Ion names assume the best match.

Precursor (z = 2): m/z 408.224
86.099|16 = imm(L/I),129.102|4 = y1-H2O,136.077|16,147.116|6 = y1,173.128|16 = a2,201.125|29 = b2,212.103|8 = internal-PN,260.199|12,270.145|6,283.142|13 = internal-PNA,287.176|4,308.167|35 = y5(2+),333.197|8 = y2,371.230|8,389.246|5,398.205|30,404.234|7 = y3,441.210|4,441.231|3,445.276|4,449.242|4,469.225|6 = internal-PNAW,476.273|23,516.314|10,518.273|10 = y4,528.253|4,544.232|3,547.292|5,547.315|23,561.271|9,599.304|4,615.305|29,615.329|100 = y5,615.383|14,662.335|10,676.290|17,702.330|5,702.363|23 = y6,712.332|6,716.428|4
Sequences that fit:
* LSPNAWK, 0.99
Modified residues: none | Intensity explained: 52% | Bond coverage: 6 of 6 | Neutral mass: 814.433 Da

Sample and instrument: Derived from Homo sapiens. Proteins were proteolysed with trypsin. Source instrument: TripleTOF 5600.